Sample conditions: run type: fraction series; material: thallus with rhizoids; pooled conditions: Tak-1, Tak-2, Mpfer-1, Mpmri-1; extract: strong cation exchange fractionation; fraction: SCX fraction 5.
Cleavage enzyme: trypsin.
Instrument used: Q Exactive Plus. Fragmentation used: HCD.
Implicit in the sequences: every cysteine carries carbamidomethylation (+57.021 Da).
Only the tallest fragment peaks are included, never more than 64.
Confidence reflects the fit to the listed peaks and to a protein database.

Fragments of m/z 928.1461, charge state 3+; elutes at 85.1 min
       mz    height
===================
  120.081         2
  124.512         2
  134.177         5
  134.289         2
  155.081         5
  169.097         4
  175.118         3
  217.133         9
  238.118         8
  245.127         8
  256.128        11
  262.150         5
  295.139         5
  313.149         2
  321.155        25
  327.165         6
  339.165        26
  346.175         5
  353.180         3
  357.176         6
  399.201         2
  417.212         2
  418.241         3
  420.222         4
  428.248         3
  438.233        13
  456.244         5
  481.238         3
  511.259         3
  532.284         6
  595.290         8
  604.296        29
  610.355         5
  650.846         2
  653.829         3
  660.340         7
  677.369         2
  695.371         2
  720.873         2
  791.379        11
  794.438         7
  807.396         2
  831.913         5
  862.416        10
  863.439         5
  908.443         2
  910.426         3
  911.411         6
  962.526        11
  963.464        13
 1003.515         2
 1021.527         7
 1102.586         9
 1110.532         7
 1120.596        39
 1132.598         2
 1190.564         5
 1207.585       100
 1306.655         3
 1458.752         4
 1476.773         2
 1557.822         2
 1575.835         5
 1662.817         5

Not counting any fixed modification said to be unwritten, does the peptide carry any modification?
No, there is none to report.

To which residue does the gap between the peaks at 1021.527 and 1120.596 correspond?
A residue mass of 99.068, that of valine (V), matches the observed gap of 99.069.

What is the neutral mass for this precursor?
Result 2781.416 Da; calc: (m/z − 1.00728) × 3.

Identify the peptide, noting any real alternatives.
SAPAPSPAQTIVPGTTVPFTAMQNGVSR
Match probability: 99%

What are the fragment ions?
175.118 is y_1 | 262.150 is y_2 | 418.241 is y_4 | 532.284 is y_5 | 660.340 is y_6 | 791.379 is y_7 | 862.416 is y_8 | 963.464 is y_9 | 1110.532 is y_10 | 1207.585 is y_11 | 604.296 is y_11^2 | 1306.655 is y_12 | 653.829 is y_12^2 | 1662.817 is y_16 | 831.913 is y_16^2 | 256.128 is b_3 | 327.165 is b_4 | 807.396 is b_9 | 908.443 is b_10 | 1021.527 is b_11 | 1120.596 is b_12 | 1476.773 is b_16 | 1575.835 is b_17 | 1190.564 is y_11-17 | 595.290 is y_11-18^2 | 238.118 is b_3-18 | 1003.515 is b_11-18 | 1102.586 is b_12-18 | 1458.752 is b_16-18 | 1557.822 is b_17-18 | 155.081 is int(PG) | 169.097 is int(AP) | 217.133 is int(PF-28) | 245.127 is int(PF) | 346.175 is int(PFT) | 353.180 is int(PAPS) | 357.176 is int(PGTT) | 417.212 is int(PFTA) | 456.244 is int(PGTTV) | 481.238 is int(PSPAQ) | 610.355 is int(PAQTIV) | 120.081 is imm F

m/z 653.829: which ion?
The ion y_12^2 gives the peak at m/z 653.829; it corresponds to the last 12 residues (VPFTAMQNGVSR), charge 2+.

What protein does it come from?
Dihydrolipoamide acetyltransferase component of pyruvate dehydrogenase complex (AXG93_2190s1000, A0A176WGC8), residues 280 to 307; it is shared, with other genes numbering 1.